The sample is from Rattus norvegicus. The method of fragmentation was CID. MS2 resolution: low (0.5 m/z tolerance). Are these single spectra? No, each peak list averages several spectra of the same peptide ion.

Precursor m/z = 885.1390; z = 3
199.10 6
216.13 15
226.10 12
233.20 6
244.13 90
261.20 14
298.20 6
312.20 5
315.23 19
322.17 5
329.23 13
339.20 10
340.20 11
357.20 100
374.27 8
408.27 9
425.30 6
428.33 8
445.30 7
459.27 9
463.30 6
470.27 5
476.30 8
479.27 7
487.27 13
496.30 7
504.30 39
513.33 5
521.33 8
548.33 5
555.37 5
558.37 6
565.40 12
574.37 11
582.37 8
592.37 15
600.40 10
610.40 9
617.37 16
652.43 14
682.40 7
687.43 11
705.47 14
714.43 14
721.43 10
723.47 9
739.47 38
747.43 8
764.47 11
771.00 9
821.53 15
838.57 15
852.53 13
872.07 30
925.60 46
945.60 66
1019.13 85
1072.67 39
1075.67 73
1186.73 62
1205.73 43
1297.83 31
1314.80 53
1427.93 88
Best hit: NELFLFFTTILQNFSVSSHLAPK (99%)
Elemental formula: C126H189N29O34
Share of listed intensity explained: 82%
Bonds covered: 17 of 22
Order taken from the database: N1-L3, A21-K23
Fragment annotation: y3 = 315.23 | y4 = 428.33 | y5 = 565.40 | y6 = 652.43 | y7 = 739.47 | y8 = 838.57 | y9 = 925.60 | y9 2+ = 463.30 | y10 = 1072.67 | y11 = 1186.73 | y12 = 1314.80 | y13 = 1427.93 | y13 2+ = 714.43 | y14 2+ = 771.00 | y16 2+ = 872.07 | y17 2+ = 945.60 | y18 2+ = 1019.13 | y19 2+ = 1075.67 | b3 = 357.20 | b4 = 504.30 | b5 = 617.37 | b6 = 764.47 | y3-NH3 = 298.20 | y7-H2O = 721.43 | y13-H2O 2+ = 705.47 | b2-H2O = 226.10 | b3-H2O = 339.20 | b3-NH3 = 340.20 | b4-NH3 = 487.27 | b5-NH3 = 600.40 | b6-NH3 = 747.43 | a2 = 216.13 | a3 = 329.23 | a4 = 476.30 | b2 or y2 = 244.13 | y15 2+ or y8-NH3 = 821.53 | y21 2+ or b21 2+ = 1205.73